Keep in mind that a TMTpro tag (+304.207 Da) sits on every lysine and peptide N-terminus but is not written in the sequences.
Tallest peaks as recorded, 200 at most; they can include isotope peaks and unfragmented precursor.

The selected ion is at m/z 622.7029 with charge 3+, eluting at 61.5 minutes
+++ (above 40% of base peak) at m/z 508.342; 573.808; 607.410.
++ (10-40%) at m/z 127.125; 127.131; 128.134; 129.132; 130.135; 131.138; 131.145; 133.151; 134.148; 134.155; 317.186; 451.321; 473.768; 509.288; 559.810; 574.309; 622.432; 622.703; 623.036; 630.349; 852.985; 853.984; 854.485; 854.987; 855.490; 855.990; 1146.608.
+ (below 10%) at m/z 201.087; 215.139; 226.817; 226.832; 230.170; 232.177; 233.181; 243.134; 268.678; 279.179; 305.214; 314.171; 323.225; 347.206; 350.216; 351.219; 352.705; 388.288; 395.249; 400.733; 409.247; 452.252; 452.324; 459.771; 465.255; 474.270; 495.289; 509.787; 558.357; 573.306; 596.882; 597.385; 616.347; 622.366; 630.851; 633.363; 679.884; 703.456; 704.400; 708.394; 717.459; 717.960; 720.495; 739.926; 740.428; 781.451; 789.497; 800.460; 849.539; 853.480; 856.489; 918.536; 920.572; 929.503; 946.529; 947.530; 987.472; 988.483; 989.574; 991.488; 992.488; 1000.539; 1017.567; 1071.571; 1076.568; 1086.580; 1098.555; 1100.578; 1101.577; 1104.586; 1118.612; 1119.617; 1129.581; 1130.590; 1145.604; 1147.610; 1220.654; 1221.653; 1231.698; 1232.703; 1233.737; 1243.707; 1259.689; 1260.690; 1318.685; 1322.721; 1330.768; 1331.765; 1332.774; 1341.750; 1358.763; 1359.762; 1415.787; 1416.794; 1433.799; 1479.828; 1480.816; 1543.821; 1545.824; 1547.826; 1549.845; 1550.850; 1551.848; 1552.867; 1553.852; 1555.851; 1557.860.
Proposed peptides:
#1 RGDALEAEIVGK: 0.99
Modified residues: only the fixed ones
Elemental formula: C69[13C]14H142N18[15N]4O25
Theoretical neutral mass: 1865.0868 Da
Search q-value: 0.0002
Protein match: Fumarylacetoacetase-like C-terminal domain-containing protein (Bd1253, Q6MNK0)
Residues: 176-187
Taxon: Bdellovibrio bacteriovorus
Peak labels: 127.125 -> reporter ion; 127.131 -> reporter ion; 128.134 -> reporter ion; 129.132 -> reporter ion; 130.135 -> reporter ion; 131.138 -> reporter ion; 131.145 -> reporter ion; 133.151 -> reporter ion; 134.148 -> reporter ion; 134.155 -> reporter ion; 201.087 -> int(EA); 215.139 -> int(LE-CO); 243.134 -> int(LE); 305.214 -> cleaved tag; 314.171 -> int(ALE); 317.186 -> b3 2+; 352.705 -> b4 2+; 400.733 -> b5-NH3 2+; 409.247 -> b5 2+; 451.321 -> y1; 452.324 -> y1 isotope; 465.255 -> b6-NH3 2+; 473.768 -> b6 2+; 474.270 -> b6 2+ isotope; 508.342 -> y2; 509.288 -> b7 2+; 509.787 -> b7 2+ isotope; 573.808 -> b8 2+; 574.309 -> b8 2+ isotope; 607.410 -> y3; 622.703 -> precursor 3+; 623.036 -> precursor 3+ isotope; 630.349 -> b9 2+; 630.851 -> b9 2+ isotope; 633.363 -> b3; 679.884 -> b10 2+; 704.400 -> b4; 708.394 -> b11 2+; 720.495 -> y4; 800.460 -> b5-NH3; 849.539 -> y5; 918.536 -> a6; 920.572 -> y6; 929.503 -> b6-NH3; 946.529 -> b6; 947.530 -> b6 isotope; 989.574 -> a7; 1000.539 -> b7-NH3; 1017.567 -> b7; 1118.612 -> a8; 1119.617 -> a8 isotope; 1129.581 -> b8-NH3; 1130.590 -> b8-NH3 isotope; 1146.608 -> b8; 1147.610 -> b8 isotope; 1231.698 -> a9; 1232.703 -> a9 isotope; 1233.737 -> y9; 1259.689 -> b9; 1260.690 -> b9 isotope; 1330.768 -> a10; 1331.765 -> a10 isotope; 1332.774 -> a10 2nd isotope; 1358.763 -> b10; 1359.762 -> b10 isotope; 1415.787 -> b11; 1416.794 -> b11 isotope

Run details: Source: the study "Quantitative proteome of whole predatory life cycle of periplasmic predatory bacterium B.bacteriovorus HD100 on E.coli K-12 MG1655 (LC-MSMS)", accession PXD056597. The sample comes from Bdellovibrio bacteriovorus HD100. The sample: strain: HD100 and K-12 MG1655; material: cell pellet; genotype: wild type; medium: Ca/HEPES buffer. The sample was digested using trypsin. The instrument used was Orbitrap Fusion Lumos.